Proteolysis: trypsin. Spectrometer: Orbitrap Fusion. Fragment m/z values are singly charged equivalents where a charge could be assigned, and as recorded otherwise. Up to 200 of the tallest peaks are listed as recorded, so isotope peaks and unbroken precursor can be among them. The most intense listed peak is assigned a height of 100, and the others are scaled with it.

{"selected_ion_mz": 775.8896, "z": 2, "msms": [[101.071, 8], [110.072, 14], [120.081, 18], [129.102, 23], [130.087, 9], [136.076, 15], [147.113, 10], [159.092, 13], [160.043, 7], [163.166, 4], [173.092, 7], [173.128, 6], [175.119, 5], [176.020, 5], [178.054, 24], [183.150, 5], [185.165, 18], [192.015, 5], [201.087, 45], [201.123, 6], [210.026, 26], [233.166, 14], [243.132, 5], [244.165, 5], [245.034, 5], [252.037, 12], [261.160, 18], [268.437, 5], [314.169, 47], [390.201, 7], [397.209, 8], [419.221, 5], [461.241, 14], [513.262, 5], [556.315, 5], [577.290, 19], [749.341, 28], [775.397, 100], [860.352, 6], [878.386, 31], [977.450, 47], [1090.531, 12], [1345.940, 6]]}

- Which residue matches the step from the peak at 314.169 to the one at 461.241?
  The interval measures 147.072 and matches phenylalanine (F), residue mass 147.068.

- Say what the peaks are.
  120.081: immonium F
129.102: y1-H2O
130.087: y1-NH3
147.113: y1
173.092: a2
201.087: b2
201.123: y2-NH3
233.166: internal LF-CO
243.132: internal EL
261.160: internal LF
314.169: b3
390.201: internal ELF
419.221: y5
461.241: b4
556.315: b5-H2O
577.290: y7
749.341: y9
878.386: y10
977.450: y11
1090.531: y12

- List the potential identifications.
  AELFLVEGDSAGGSAK (firm, 99%)

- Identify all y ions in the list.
  y1, y5, y7, y9, y10, y11 and y12.